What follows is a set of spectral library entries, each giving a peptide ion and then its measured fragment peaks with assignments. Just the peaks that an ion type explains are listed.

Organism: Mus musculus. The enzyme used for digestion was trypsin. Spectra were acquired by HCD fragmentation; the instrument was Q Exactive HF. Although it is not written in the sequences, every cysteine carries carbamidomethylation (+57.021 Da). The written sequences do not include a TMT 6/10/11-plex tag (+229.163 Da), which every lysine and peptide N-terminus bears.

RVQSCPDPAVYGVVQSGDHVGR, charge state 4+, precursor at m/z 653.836
136.08 [568] = imm. Y
141.10 [46] = internal PA-CO
169.10 [85] = internal PA
175.12 [98] = y1
209.14 [43] = internal HV-CO
213.09 [59] = internal PD
221.09 [85] = internal YG
230.17 [77] = intact tag
232.14 [126] = y2
237.13 [88] = internal HV
268.17 [46] = internal PAV
320.16 [63] = internal VYG
331.21 [73] = y3
397.15 [64] = internal SGDH
430.73 [85] = b5²⁺
468.27 [531] = y4
536.77 [1000] = b7²⁺
585.30 [157] = b8²⁺
620.82 [537] = b9²⁺
640.32 [108] = y6
670.35 [194] = b10²⁺
727.35 [259] = y7
780.40 [85] = b12²⁺
837.40 [68] = y8-H2O
838.38 [100] = y8-NH3
855.41 [160] = y8
954.48 [146] = y9
1072.54 [217] = b7
1110.56 [57] = y11
1240.63 [80] = b9
P(correct): 0.99

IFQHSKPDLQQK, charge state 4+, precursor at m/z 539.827
120.08 [96] = imm. F
185.09 [33] = internal PD-CO
213.09 [109] = internal PD
230.17 [1000] = intact tag
315.26 [118] = a1
343.25 [229] = b1
376.28 [249] = y1
378.22 [33] = b4²⁺
421.74 [35] = b5²⁺
445.30 [89] = internal SK
462.33 [34] = a2
486.32 [33] = y2-H2O
487.31 [91] = y2-NH3
490.32 [228] = b2
504.33 [185] = y2
570.35 [43] = internal KPD
590.39 [83] = a3
615.37 [91] = y3-NH3
618.38 [347] = b3
632.39 [65] = y3
657.38 [98] = internal SKPD
745.48 [67] = y4
957.55 [69] = y6
P(correct): 0.99

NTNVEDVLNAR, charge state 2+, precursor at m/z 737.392
158.09 [224] = y1-NH3
175.12 [728] = y1
229.13 [112] = y2-NH3
230.17 [1000] = intact tag
245.08 [75] = internal ED
246.16 [87] = y2
316.22 [134] = a1
343.17 [207] = y3-NH3
344.15 [87] = internal VED
344.21 [260] = b1
417.27 [96] = a2
445.26 [166] = b2
559.30 [375] = b3
572.35 [815] = y5
630.38 [90] = a4
658.37 [180] = b4
687.38 [179] = y6
787.41 [111] = b5
885.42 [97] = b6-NH3
902.44 [746] = b6
1001.51 [153] = b7
1029.53 [85] = y9
1130.58 [68] = y10
P(correct): 0.90